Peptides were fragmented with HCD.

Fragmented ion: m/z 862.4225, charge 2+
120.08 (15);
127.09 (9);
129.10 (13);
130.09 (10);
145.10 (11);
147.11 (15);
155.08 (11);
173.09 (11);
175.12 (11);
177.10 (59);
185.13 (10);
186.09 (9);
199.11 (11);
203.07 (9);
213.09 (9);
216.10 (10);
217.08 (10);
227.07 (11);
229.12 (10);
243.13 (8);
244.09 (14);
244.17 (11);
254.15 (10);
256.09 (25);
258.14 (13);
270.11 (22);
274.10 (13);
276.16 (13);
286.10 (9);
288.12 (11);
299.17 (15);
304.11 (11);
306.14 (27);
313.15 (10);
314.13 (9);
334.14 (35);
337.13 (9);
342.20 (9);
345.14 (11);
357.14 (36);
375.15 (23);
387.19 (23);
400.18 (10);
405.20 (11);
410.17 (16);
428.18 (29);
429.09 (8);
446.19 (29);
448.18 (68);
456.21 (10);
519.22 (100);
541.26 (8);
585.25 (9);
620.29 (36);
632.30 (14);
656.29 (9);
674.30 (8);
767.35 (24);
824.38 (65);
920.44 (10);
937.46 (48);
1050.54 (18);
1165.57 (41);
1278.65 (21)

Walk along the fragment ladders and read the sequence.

The neutral mass calculated from the precursor m/z 862.4225 and charge 2+ is 1722.830 Da.

y ions read from the C-terminal end; the starting point is water plus a proton (19.018):
y1 147.11: +128.09 = K
y2 276.16: +129.05 = E
y3 405.20: +129.04 = E
y5 620.29: +215.09 = a gap, perhaps N + T, or Q + S
y6 767.35: +147.06 = F
y7 824.38: +57.03 = G
y8 937.46: +113.08 = L/I
y9 1050.54: +113.08 = L/I
y10 1165.57: +115.03 = D
y11 1278.65: +113.08 = L/I
The whole peptide (MH+) lies 445.19 above the last y ion, matching an unread stretch

The b series goes from the N-terminus, and its starting value is a proton (1.007):
b2 173.09: +172.08 = a gap, perhaps A + T
b3 288.12: +115.03 = D
b4 375.15: +87.03 = S
b5 446.19: +71.04 = A
b7 674.30: +228.11 = a gap, perhaps D + L/I, or E + V, or M + P

That gives <172.08>DSALDLLGF<215.09>EEK; these steps do not settle the rest. Any L could be I.

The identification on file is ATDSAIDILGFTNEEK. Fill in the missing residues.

AT accounts for the 172.08 gap (calc. 172.085).
TN accounts for the 215.09 gap (calc. 215.091).
Peptide mass: 1722.831 Da (calculated).

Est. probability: 99%
Fragment matches: y1+ at 147.11, y2+ at 276.16, y3+ at 405.20, y5+ at 620.29, y6+ at 767.35, y7+ at 824.38, y8+ at 937.46, y9+ at 1050.54, y10+ at 1165.57, y11+ at 1278.65, b2+ at 173.09, b3+ at 288.12, b4+ at 375.15, b5+ at 446.19, b7+ at 674.30, y1-H2O+ at 129.10, y1-NH3+ at 130.09, y2-H2O+ at 258.14, y3-H2O+ at 387.19, y8-NH3+ at 920.44, b2-H2O+ at 155.08, b3-H2O+ at 270.11, b4-H2O+ at 357.14, b5-H2O+ at 428.18, b6-H2O+ at 541.26, b7-H2O+ at 656.29, a2+ at 145.10, internal AI at 185.13, internal DS at 203.07, internal TN at 216.10, internal TD at 217.08, internal ID at 229.12, internal NE at 244.09, internal DSA-H2O at 256.09, internal DSA at 274.10, internal TDS-H2O at 286.10, internal TDS at 304.11, internal GFT at 306.14, internal IDI at 342.20, internal TNE at 345.14, immonium F at 120.08